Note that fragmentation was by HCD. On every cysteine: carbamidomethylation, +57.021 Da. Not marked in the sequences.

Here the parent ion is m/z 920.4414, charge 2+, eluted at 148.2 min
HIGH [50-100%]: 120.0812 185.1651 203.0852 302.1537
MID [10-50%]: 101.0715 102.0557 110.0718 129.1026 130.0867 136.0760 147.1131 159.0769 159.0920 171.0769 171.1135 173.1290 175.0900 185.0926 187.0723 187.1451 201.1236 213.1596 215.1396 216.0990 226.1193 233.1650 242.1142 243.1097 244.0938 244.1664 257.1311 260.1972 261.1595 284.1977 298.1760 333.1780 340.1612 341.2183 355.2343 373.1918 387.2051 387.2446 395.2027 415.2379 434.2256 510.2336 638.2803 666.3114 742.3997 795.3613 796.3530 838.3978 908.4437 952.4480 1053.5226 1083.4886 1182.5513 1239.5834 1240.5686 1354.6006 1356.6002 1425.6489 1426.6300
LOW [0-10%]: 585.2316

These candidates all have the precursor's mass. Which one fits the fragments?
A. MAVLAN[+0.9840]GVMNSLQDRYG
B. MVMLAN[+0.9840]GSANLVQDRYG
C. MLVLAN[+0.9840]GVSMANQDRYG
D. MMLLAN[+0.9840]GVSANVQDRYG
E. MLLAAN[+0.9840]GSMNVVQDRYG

A
How many b and y ions does each candidate match? 13 for A, 3 for B, 3 for C, 3 for D and 3 for E.

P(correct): 0.99
Annotation:
- y3, 395.2027
- y4, 510.2336
- y5, 638.2803
- y7, 838.3978
- y8, 952.4480
- y9, 1083.4886
- y10, 1182.5513
- y11, 1239.5834
- y12, 1354.6006
- y13, 1425.6489
- b2, 203.0852
- b3, 302.1537
- b4, 415.2379
- a2, 175.0900
- a4, 387.2446
- int(AN[+0.9840]G), 244.0938
- int(AVL), 284.1977
- int(AVLA), 355.2343
- imm. Q, 101.0715
- imm. Y, 136.0760